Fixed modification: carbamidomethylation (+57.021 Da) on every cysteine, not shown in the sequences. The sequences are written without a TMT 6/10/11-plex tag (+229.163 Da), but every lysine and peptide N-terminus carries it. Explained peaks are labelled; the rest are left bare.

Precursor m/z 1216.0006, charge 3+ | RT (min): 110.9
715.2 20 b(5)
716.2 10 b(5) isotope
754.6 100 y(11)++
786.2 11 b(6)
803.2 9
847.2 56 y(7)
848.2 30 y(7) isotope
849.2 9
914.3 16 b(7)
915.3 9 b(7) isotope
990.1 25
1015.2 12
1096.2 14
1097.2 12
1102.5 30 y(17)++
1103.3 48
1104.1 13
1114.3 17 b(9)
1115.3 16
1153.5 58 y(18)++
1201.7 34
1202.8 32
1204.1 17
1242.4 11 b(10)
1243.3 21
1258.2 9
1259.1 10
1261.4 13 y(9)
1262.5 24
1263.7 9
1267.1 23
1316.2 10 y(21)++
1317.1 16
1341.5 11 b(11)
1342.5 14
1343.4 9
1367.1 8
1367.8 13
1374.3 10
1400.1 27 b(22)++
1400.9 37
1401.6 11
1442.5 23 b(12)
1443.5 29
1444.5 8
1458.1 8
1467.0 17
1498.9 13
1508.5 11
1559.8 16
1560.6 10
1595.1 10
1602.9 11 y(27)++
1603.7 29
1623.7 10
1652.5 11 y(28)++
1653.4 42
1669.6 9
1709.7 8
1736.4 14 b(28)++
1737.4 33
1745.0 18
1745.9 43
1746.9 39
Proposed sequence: IVSGEAQTVQVTPENLQDFVGKPVFTVER, probability 99%
Matched intensity: 38%; Source protein: Lon protease homolog, mitochondrial (Lonp1, Q8CGK3); Position in protein: 716-744; Species: Mus musculus; Observed mass: 3644.980 Da

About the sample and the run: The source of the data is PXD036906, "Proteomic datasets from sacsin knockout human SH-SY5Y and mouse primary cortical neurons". Sample species: Mus musculus. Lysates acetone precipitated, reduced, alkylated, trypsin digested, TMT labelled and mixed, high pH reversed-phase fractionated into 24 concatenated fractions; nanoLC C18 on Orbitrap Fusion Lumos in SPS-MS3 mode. The peptides come from proteins digested with trypsin. Ion dissociation was performed by CID. Fragment masses are of low resolution, good to about 0.5 m/z.